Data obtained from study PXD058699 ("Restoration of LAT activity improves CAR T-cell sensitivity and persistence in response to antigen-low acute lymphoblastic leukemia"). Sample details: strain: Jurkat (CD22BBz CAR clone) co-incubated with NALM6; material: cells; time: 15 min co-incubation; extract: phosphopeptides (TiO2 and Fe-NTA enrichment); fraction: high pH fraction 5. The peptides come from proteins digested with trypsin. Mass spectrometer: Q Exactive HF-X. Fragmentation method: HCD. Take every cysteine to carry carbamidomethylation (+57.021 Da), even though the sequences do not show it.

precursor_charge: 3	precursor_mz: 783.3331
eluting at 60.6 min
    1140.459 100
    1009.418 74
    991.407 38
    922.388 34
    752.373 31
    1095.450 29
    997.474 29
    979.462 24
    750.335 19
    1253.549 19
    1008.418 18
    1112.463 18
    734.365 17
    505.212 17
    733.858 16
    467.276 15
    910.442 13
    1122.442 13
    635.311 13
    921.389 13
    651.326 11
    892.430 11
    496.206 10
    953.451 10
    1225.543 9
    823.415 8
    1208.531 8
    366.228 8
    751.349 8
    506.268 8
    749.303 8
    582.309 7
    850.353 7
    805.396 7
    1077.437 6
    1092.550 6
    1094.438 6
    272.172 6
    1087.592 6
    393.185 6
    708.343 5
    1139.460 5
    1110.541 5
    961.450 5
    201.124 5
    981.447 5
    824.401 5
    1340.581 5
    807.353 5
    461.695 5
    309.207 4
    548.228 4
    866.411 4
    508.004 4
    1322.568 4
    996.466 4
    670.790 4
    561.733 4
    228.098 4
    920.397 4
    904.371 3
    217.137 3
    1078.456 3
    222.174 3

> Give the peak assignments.
222.17 → y2+
309.21 → y3+
366.23 → y4+
467.28 → y5+
582.31 → y6+
749.30 → y7+
850.35 → y8+
921.39 → y9+
1008.42 → y10+
1095.45 → y11+
548.23 → y11++
1208.53 → y12+
393.19 → b3+
506.27 → b4+
635.31 → b5+
750.34 → b6+
807.35 → b7+
922.39 → b8+
461.70 → b8++
1009.42 → b9+
505.21 → b9++
1140.46 → b10+
1253.55 → b11+
1340.58 → b12+
670.79 → b12++
651.33 → y7-H3PO4+
752.37 → y8-H3PO4+
823.42 → y9-H3PO4+
910.44 → y10-H3PO4+
997.47 → y11-H3PO4+
1077.44 → y11-H2O+
1110.54 → y12-H3PO4+
904.37 → b8-H2O+
991.41 → b9-H2O+
496.21 → b9-H2O++
1122.44 → b10-H2O+
561.73 → b10-H2O++
1322.57 → b12-H2O+
1112.46 → a10+
1225.54 → a11+
201.12 → int. IS

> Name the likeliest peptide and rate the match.
R[Label:13C(6)]DDIEDGDSMISSATS[Phospho]DTGSAK[Label:2H(4)]
Reliability: 98%

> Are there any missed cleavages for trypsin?
Count: 0.

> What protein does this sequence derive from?
Protein polybromo-1 (PBRM1, Q86U86), residues 490 to 511.

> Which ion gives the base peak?
Ion: b10+. m/z: 1140.459. Corresponds to the first 10 residues (RDDIEDGDSM), charge 1+.

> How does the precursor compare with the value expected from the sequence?
Error +0.3 ppm vs. calculated m/z 783.3329.